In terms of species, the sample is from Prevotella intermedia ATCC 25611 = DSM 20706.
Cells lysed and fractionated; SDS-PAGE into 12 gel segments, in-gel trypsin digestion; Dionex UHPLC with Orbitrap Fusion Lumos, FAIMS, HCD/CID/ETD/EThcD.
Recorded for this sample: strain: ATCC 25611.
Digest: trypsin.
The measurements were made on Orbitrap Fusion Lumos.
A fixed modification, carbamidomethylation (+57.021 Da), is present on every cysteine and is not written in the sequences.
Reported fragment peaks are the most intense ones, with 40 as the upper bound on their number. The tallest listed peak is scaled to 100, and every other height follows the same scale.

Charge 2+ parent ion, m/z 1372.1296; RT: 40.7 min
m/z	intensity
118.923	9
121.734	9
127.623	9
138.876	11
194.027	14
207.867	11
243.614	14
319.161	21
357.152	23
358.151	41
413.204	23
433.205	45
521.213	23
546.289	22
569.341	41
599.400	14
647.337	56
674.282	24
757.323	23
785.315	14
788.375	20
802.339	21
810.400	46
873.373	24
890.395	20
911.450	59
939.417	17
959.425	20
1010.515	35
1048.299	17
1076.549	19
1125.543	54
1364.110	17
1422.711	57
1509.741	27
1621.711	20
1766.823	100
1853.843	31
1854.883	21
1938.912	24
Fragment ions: 319.16 -> y3 | 357.15 -> internal-NNQ | 413.20 -> internal-PTVD | 433.21 -> y4 | 546.29 -> y5 | 647.34 -> y6 | 674.28 -> b6-NH3 | 802.34 -> b7-NH3 | 810.40 -> y7 | 873.37 -> b8-NH3 | 890.40 -> b8 | 911.45 -> y8 | 959.43 -> b9-H2O | 1010.52 -> y9 | 1125.54 -> y10 | 1422.71 -> y13 | 1509.74 -> y14 | 1766.82 -> y16
Candidate sequences: {"YGIENNQASPCSPTVDVTYTINGDK": "secure, 99%"}
Modified residues: only the fixed ones | Calculated mass: 2742.2443 Da | Intensity explained: 62% | Bonds covered: 12 of 24 | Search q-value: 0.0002 | Observed mass: 2742.245 Da